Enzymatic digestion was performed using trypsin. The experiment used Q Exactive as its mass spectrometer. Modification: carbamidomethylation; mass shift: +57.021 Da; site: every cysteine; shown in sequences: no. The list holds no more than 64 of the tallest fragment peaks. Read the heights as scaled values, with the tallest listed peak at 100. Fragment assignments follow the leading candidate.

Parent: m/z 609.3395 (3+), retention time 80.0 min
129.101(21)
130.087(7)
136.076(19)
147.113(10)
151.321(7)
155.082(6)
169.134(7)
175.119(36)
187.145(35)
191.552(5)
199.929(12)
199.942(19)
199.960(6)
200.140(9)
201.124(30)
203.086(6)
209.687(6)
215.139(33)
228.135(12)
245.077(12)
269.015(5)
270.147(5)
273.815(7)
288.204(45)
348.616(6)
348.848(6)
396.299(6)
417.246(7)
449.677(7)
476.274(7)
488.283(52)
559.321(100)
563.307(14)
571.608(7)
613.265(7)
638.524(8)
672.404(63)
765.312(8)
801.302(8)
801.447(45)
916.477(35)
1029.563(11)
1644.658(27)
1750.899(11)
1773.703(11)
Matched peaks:
* 559.321 = y5
* 672.404 = y6
* 488.283 = y4
* 801.447 = y7
* 288.204 = y2
* 175.119 = y1
* 916.477 = y8
* 187.145 = a2
* 215.139 = b2
* 245.077 = internal-DE
* 228.135 = internal-NL
* 1029.563 = y9
* 200.140 = internal-NL-CO
* 417.246 = y3
Candidate peptides:
  TLLQNLNLDELAAELR 0.50
  TLLQNINLDELAAELR 0.50
Measured neutral mass: 1824.997 Da